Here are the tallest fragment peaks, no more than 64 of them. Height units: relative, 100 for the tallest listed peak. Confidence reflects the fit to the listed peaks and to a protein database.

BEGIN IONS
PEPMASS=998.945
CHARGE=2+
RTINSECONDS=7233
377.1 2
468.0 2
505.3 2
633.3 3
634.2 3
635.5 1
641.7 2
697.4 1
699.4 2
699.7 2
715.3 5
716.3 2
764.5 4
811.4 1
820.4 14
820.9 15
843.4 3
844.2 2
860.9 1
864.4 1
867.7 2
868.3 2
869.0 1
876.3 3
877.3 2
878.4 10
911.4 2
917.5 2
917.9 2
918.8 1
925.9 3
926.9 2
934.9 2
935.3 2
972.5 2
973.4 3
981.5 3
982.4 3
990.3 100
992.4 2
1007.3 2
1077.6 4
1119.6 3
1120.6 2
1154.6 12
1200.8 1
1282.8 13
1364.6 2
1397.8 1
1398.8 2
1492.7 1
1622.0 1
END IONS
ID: EIDLEDKFENMGAQMVK [confident]
Theoretical neutral mass: 1995.9282 Da
Explained intensity: 71%
Backbone bonds with an ion: 9 of 16
Protein match: Chaperonin GroEL (groL, K0NLE7)
Observed mass: 1995.875 Da
Peak labels: 377.1 (y3), 505.3 (y4), 633.3 (y6), 641.7 (y11^2), 715.3 (b6), 716.3 (b6 M+1), 764.5 (y7), 820.9 (y14^2), 843.4 (b7), 844.2 (b7 M+1), 876.3 (b15^2), 878.4 (y8), 973.4 (b8-NH3), 990.3 (precursor-H2O^2), 1119.6 (b9), 1120.6 (b9 M+1), 1154.6 (y10), 1282.8 (y11)

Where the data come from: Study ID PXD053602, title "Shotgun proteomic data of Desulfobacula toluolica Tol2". Sampled organism(s): Desulfobacula toluolica Tol2. The study compares proteomes of the sulfate-reducing bacterium Desulfobacula toluolica Tol2 grown on different organic substrates, as part of a comparative proteogenomic analysis of six Desulfobacteraceae members. Soluble proteins were analysed by gel-free shotgun proteomics for each substrate condition. The sample: strain: Tol2; material: cells. The proteins were cleaved with trypsin. The spectra were recorded on Bruker Daltonics amaZon series. MS2 resolution: low (0.5 m/z tolerance).